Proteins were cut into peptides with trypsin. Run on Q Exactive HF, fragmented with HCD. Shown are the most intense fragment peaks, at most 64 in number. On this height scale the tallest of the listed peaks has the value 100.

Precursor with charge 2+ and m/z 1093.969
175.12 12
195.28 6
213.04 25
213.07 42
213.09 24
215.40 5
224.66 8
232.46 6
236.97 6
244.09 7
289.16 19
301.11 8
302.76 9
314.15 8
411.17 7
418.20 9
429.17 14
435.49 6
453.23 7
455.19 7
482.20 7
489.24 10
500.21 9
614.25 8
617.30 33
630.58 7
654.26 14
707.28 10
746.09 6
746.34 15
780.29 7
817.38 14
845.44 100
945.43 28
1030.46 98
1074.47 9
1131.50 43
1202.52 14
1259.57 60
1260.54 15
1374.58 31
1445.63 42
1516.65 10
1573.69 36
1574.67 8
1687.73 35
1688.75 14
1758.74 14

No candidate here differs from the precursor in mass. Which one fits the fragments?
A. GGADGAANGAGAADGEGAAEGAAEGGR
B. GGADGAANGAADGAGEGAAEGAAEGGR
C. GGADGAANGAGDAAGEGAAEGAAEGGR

Result: B, GGADGAANGAADGAGEGAAEGAAEGGR. b and y ion matches: 19 for A, 22 for B and 20 for C.

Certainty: 0.99
Peak identities:
| m/z | ion |
|---|---|
| 1259.57 | y15 |
| 1131.50 | y13 |
| 1445.63 | y17 |
| 1573.69 | y19 |
| 1687.73 | y20 |
| 617.30 | y7 |
| 1374.58 | y16 |
| 945.43 | y11 |
| 289.16 | y3 |
| 746.34 | y8 |
| 1202.52 | y14 |
| 817.38 | y9 |
| 654.26 | b9-NH3 |
| 429.17 | b6 |
| 1758.74 | y21 |
| 175.12 | y1 |
| 489.24 | y5 |
| 1516.65 | y18 |
| 1074.47 | y12 |
| 500.21 | b7 |
| 418.20 | y4 |
| 314.15 | internal GAAN |
| 301.11 | b4 |
| 614.25 | b8 |
| 411.17 | b6-H2O |
| 482.20 | b7-H2O |
| 244.09 | internal GAD |